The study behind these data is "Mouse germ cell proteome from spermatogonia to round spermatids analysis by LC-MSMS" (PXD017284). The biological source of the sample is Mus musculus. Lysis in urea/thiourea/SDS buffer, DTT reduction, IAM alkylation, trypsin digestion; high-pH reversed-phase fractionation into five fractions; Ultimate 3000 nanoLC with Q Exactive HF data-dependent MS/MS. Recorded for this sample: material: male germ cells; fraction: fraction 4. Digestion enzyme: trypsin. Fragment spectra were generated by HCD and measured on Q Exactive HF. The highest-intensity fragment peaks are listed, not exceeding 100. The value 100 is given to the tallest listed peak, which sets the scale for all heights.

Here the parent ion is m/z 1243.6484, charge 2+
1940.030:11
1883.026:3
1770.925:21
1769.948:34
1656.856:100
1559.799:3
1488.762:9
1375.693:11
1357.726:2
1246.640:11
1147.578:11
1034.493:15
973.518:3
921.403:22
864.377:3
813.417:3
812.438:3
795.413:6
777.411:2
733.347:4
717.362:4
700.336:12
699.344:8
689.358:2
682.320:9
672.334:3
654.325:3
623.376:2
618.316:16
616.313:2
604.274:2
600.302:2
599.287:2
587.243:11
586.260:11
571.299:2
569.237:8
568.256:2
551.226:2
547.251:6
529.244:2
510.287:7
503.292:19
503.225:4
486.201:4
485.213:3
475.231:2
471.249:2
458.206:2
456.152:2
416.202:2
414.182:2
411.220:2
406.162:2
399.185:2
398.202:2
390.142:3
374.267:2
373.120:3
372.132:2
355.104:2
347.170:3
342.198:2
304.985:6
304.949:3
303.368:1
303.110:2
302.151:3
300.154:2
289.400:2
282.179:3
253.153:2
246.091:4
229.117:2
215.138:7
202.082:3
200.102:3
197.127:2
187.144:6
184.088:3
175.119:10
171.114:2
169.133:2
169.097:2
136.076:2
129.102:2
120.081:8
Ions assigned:
internal PA	169.10
y1+	175.12
a2+	187.14
b2-H2O+	197.13
internal SN	202.08
b2+	215.14
internal EV	229.12
internal NM	246.09
internal LPA	282.18
internal MGI	302.15
internal NMG	303.11
internal LEV	342.20
internal SNMG	390.14
b4-H2O+	398.20
b4-NH3+	399.19
internal PALE	411.22
y4+	503.29
internal PALEV	510.29
b5-H2O+	529.24
b5+	547.25
b6-H2O+	586.26
b6-NH3+	587.24
y5-H2O+	600.30
b6+	604.27
y5+	618.32
internal PALEVI	623.38
a7+	689.36
b7-H2O+	699.34
b7-NH3+	700.34
b7+	717.36
y6+	733.35
b8-H2O+	812.44
b8-NH3+	813.42
y7+	864.38
y8+	921.40
y9+	1034.49
y10+	1147.58
y11+	1246.64
y12+	1375.69
y13+	1488.76
y14+	1559.80
y15+	1656.86
y16+	1769.95
y17+	1883.03
y18+	1940.03
Proposed peptide: TLSNMGILPALEVILGMDDTQVR
Assignment confidence: 99%
Runners-up: none close
Modifications: none
Precursor mass error: -3.9 ppm
Share of listed intensity explained: 74%
Bonds covered: 17 of 22
From protein: Serine/threonine-protein phosphatase 4 regulatory subunit 3A (Ppp4r3a, Q6P2K6)
Neutral mass: 2485.282 Da
Order not fixed by the main ion series: T1-L2, S3-M5, T20-V22